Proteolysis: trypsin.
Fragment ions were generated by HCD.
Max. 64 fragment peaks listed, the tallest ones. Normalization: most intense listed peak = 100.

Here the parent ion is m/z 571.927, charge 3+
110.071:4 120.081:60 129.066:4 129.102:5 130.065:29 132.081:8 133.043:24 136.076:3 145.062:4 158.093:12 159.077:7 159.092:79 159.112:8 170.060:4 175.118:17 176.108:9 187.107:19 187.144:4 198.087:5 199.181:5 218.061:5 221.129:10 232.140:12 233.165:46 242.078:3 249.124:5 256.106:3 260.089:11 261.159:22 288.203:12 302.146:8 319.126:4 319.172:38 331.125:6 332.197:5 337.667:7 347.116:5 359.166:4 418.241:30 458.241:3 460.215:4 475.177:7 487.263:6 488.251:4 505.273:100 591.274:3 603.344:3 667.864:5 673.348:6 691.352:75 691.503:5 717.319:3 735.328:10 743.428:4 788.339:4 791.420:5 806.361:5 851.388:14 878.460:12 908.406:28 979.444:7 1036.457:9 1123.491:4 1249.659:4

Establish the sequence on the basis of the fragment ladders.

The precursor appears at m/z 571.927 with charge 3+; its neutral mass is 1712.759 Da.

In the y series, reading runs from the C-terminus and begins at water plus a proton (19.018):
y1 175.118: +156.100 = R
y2 232.140: +57.022 = G
y3 319.172: +87.032 = S
y4 418.241: +99.069 = V
y5 505.273: +87.032 = S
y6 691.352: +186.079 = W
y7 851.388: +160.036 = C(+57.02)
y8 908.406: +57.018 = G
y9 979.444: +71.038 = A
y10 1036.457: +57.013 = G
y11 1123.491: +87.034 = S
Subtracting the last y ion from MH+: 590.28 = a gap of unknown composition

The b ions, taken from the N-terminus, build up from a proton (1.007):
b2 261.159: +260.152 = tentatively F + L/I, order unknown
b3 332.197: +71.038 = A
b(n) 591.274: +259.077 = a gap of unknown composition
b(n) 735.328: +144.054 = tentatively G + S, order unknown
b(n) 806.361: +71.033 = A

The steps fix [260.152]A[259.077]SGAGC[+57.0215]WSVSGR, where a mass stands for residues that they leave open.

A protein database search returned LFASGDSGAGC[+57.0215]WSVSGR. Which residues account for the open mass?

260.152 Da is LF, whose residues add up to 260.152.
259.077 Da is SGD, whose residues add up to 259.080.
The whole peptide comes to 1712.758 Da, against 1712.759 measured.

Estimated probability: 99%
What each peak is:
- 505.273: y5
- 159.092: imm(W)
- 691.352: y6
- 120.081: imm(F)
- 233.165: a2
- 319.172: y3
- 418.241: y4
- 908.406: y8
- 133.043: imm(C(cam))
- 261.159: b2
- 187.107: int SV
- 175.118: y1
- 851.388: y7
- 232.140: y2
- 158.093: y1-NH3
- 260.089: int SGD
- 735.328: b8
- 1036.457: y10
- 302.146: y3-NH3
- 159.112: int SV-CO
- 979.444: y9
- 159.077: int AS
- 475.177: int AGC[+57.0215]W
- 337.667: y6-NH3++
- 331.125: int ASGD
- 673.348: y6-H2O
- 487.263: y5-H2O
- 218.061: int GC[+57.0215]
- 332.197: b3
- 806.361: b9
- 347.116: int C[+57.0215]W
- 129.066: int GA
- 1123.491: y11
- 145.062: int SG
- 488.251: y5-NH3
- 460.215: int WSVS
- 242.078: int SGD-H2O
- 717.319: b8-H2O
- 458.241: b5-H2O
- 591.274: b6